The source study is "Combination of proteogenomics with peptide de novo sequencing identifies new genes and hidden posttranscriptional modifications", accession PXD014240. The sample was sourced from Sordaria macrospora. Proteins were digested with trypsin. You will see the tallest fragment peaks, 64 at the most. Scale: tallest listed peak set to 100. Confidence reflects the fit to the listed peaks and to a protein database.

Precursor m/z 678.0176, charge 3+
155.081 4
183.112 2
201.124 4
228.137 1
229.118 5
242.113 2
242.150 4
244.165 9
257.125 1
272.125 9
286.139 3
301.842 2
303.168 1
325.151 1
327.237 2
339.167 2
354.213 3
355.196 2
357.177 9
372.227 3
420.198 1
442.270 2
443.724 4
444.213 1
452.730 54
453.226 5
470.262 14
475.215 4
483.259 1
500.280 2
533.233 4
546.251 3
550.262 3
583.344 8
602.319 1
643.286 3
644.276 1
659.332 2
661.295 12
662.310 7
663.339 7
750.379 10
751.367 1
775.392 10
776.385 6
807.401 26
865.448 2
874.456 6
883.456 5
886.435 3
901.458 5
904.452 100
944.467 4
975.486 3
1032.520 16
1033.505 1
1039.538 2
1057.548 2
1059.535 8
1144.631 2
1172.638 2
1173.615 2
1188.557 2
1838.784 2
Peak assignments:
y2 +PK	244.17
y3 +Q	372.23
y4 +Q	500.28
y5 +Y	663.34
y6 +S	750.38
y7 +G	807.40
y8 +P	904.45
y8²⁺	452.73
y9 +A	975.49
y10 +G	1032.52
b2 +LD	229.12
b5 +LGA	470.26
b6 +I	583.34
b10	901.46
b12 +VG	1057.55
y3-H2O	354.21
y3-NH3	355.20
y4-NH3	483.26
y8-H2O	886.44
y8-H2O²⁺	443.72
y8-NH3²⁺	444.21
b10-H2O	883.46
b12-H2O	1039.54
a2	201.12
internal PG	155.08
internal PGS	242.11
internal LGA	242.15
internal QQ	257.13
internal DLG	286.14
internal DLGA	357.18
internal PGSYQ	533.23
internal PGSYQQ	661.30
ID: LDLGAISSSGVGAPGSYQQPK 0.99
Elemental formula: C88H142N24O31; Precursor error: +1.8 ppm; Matched intensity: 77%; Bonds covered: 13 of 20; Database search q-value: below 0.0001; Stretches of unproven order: L1-D2, L3-A5, S7-G10, P20-K21
Probable second peptide in the scan: GDVVSTTAQINAVINQESGK/3 at m/z 677.68, with b3 272.13, y6 662.31, y7 775.39, y8 874.46, y10 1059.54